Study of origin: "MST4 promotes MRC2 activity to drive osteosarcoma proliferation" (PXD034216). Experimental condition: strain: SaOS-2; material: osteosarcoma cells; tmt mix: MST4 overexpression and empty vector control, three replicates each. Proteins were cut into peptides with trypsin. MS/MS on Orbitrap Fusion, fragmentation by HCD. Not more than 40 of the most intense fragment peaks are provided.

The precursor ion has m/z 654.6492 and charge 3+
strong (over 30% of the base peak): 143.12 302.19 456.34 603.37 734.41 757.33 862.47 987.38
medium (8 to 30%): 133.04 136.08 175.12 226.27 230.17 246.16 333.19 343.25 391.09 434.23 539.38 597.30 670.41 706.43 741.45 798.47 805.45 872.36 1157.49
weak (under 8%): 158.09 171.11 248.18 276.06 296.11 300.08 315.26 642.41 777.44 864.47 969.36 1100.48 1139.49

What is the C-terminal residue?
Arginine [R].

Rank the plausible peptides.
1. (tmt)-LLM(ox)MAGIDDC(cam)YTSAR	almost certain

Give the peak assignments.
133.04	C(cam) immonium
136.08	Y immonium
143.12	internal-GI-CO
158.09	y(1)-NH3
171.11	internal-GI
175.12	y(1)
230.17	tag ion
246.16	y(2)
276.06	internal-DC(cam)
315.26	a(1)
333.19	y(3)
343.25	b(1)
391.09	internal-DDC(cam)
434.23	y(4)
456.34	b(2)
539.38	b(3)-CH4SO
597.30	y(5)
603.37	b(3)
670.41	b(4)-CH4SO
734.41	b(4)
741.45	b(5)-CH4SO
757.33	y(6)
798.47	b(6)-CH4SO
805.45	b(5)
862.47	b(6)
872.36	y(7)
969.36	y(8)-H2O
987.38	y(8)
1157.49	y(10)

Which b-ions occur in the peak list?
b1, b2, b3, b4, b5 and b6.

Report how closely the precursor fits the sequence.
Theoretical m/z = 654.6493, thus error = -0.1 ppm.

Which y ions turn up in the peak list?
y1, y2, y3, y4, y5, y6, y7, y8 and y10.

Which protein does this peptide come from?
Small ribosomal subunit protein uS5 (RPS2, P15880), residues 213 to 227.